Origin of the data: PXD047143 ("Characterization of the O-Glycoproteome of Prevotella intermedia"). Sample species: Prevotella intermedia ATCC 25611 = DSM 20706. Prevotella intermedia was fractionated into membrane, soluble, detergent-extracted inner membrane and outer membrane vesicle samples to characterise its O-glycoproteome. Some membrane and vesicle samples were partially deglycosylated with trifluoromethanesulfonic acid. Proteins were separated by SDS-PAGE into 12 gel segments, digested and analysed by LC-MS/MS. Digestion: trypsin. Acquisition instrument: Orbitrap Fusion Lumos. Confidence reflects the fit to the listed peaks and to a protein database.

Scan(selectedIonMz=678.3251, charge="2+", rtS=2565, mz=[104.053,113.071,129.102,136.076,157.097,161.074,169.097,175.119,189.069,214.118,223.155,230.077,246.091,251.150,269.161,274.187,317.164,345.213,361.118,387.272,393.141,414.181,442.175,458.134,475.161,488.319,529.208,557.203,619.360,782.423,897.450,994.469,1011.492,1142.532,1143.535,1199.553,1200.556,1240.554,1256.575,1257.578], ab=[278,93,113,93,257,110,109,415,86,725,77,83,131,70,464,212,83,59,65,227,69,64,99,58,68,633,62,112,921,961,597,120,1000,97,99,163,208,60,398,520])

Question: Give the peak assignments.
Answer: y1 at 175.119 | y2 at 274.187 | y3 at 387.272 | y4 at 488.319 | y5 at 619.360 | y6 at 782.423 | y7 at 897.450 | y8 at 1011.492 | y9 at 1142.532 | y10 at 1199.553 | y11 at 1256.575 | b2 at 157.097 | b3 at 214.118 | y8-NH3 at 994.469 | b5-NH3 at 442.175 | b6-NH3 at 557.203 | a2 at 129.102 | int GM-CO at 161.074 | int GM at 189.069 | int ND at 230.077 | int MN at 246.091 | int MND at 361.118 | int NDY at 393.141 | imm M at 104.053 | imm Y at 136.076 | y9 13C at 1143.535 | y10 13C at 1200.556 | y11 13C at 1257.578

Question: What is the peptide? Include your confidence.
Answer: VGGMNDYMTLVR (0.99)

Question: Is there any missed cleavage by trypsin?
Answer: There are none.

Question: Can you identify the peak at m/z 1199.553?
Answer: m/z 1199.553 corresponds to y10, i.e. the last 10 residues (GMNDYMTLVR), charge 1+.

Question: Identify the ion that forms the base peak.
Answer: Peak at m/z 1011.492, assigned y8: the last 8 residues (NDYMTLVR), charge 1+.

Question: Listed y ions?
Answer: y1, y2, y3, y4, y5, y6, y7, y8, y9, y10 and y11.